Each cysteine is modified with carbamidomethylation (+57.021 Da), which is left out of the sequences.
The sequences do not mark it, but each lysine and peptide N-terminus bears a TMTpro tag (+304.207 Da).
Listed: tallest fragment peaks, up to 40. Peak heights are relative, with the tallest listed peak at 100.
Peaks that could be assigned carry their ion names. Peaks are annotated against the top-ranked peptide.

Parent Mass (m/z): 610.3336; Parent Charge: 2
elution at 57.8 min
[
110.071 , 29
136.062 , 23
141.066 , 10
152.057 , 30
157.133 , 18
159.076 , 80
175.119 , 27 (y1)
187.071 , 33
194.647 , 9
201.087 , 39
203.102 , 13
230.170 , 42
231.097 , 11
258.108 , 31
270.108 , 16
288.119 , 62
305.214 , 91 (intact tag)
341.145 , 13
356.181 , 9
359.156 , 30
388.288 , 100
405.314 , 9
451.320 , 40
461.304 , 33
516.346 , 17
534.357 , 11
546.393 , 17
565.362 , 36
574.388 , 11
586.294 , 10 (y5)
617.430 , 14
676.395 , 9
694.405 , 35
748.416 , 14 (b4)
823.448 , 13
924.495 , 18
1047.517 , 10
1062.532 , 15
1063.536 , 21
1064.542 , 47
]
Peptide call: SLENPAER
Assignment confidence: high, 90%
Calculated monoisotopic mass: 1218.6529 Da; Share of listed intensity explained: 13%

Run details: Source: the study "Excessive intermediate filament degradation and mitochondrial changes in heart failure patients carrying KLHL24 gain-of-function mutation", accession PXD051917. Organism of origin: Homo sapiens. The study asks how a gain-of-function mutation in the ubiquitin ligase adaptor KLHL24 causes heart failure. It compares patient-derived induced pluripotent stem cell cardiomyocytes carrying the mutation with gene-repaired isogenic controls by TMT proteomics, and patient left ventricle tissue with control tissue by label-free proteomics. The peptides come from proteins digested with trypsin. Instrument used: Orbitrap Exploris 480. Fragmentation used: HCD.